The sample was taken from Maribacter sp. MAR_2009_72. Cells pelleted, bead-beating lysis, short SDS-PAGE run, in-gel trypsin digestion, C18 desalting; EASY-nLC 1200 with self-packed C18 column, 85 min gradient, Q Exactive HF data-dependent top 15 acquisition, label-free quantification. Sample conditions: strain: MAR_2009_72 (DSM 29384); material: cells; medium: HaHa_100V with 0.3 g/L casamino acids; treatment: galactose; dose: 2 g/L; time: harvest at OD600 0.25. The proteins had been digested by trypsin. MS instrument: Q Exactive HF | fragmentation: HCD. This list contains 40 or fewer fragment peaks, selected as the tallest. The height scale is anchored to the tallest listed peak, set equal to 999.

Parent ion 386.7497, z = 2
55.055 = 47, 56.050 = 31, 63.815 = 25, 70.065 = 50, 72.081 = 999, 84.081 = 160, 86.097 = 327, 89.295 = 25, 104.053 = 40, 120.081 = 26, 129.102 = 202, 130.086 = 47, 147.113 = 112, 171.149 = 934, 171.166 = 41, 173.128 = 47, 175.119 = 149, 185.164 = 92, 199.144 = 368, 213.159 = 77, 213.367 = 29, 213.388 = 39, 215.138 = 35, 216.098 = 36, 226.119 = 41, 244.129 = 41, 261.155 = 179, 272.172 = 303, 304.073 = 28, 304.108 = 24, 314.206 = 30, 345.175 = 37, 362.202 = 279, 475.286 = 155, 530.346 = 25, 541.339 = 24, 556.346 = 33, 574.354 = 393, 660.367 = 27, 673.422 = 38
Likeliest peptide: VVVLTNK (almost certain)
Modifications: none; Molecular formula: C35H65N9O10; Error: -0.8 ppm; Intensity explained: 82%; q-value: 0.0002; Measured neutral mass: 771.485 Da; Stretches of unproven order: none
Peak assignments:
55.055 = 47 ?, 56.050 = 31 ?, 63.815 = 25 ?, 70.065 = 50 ?, 72.081 = 999 immonium V, 84.081 = 160 immonium K-NH3, 86.097 = 327 immonium L/I, 89.295 = 25 ?, 104.053 = 40 ?, 120.081 = 26 ?, 129.102 = 202 y1-H2O, 130.086 = 47 y1-NH3, 147.113 = 112 y1, 171.149 = 934 a2, 171.166 = 41 ?, 173.128 = 47 ?, 175.119 = 149 ?, 185.164 = 92 VL-CO internal, 199.144 = 368 b2, 213.159 = 77 VL internal, 213.367 = 29 ?, 213.388 = 39 ?, 215.138 = 35 LT internal, 216.098 = 36 TN internal, 226.119 = 41 ?, 244.129 = 41 y2-NH3, 261.155 = 179 y2, 272.172 = 303 ?, 304.073 = 28 ?, 304.108 = 24 ?, 314.206 = 30 VLT internal, 345.175 = 37 y3-NH3, 362.202 = 279 y3, 475.286 = 155 y4, 530.346 = 25 ?, 541.339 = 24 ?, 556.346 = 33 y5-H2O, 574.354 = 393 y5, 660.367 = 27 ?, 673.422 = 38 y6